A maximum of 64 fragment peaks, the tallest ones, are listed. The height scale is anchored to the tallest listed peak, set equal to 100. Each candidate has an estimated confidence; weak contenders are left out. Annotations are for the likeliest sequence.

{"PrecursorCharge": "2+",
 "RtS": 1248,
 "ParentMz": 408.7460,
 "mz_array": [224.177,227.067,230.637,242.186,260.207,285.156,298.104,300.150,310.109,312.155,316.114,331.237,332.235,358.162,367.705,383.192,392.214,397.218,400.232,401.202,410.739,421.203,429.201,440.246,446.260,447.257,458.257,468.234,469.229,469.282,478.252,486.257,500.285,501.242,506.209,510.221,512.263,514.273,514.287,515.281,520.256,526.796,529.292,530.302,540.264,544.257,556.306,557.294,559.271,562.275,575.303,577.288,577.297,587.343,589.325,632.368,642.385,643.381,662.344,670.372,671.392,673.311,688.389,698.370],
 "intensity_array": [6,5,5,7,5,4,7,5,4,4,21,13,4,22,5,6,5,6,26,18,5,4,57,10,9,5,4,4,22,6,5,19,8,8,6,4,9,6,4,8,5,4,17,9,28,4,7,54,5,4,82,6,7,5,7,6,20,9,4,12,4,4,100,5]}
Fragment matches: 224.177 [b_2-H2O], 242.186 [b_2], 298.104 [int(EDA-H2O)], 316.114 [int(EDA)], 331.237 [y_3], 358.162 [int(IED)], 400.232 [parent-NH3++], 429.201 [int(IEDA)], 446.260 [y_4], 469.229 [b_4-NH3], 486.257 [b_4], 540.264 [b_5-NH3], 557.294 [b_5], 575.303 [y_5], 642.385 [a_6], 670.372 [b_6], 688.389 [y_6]
Sequence: KIEDAIK
How sure: firm
Precursor error: +2.7 ppm
Bonds covered: 6 of 6
Neutral mass: 815.477 Da
Order taken from the database: none

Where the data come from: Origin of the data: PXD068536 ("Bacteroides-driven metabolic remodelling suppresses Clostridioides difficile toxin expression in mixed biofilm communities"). The sample derives from Phocaeicola dorei CL02T00C15. Recorded for this sample: strain: CL02T00C15; medium: SAB+ broth. Protein cleavage by trypsin. Spectra were acquired on timsTOF Pro.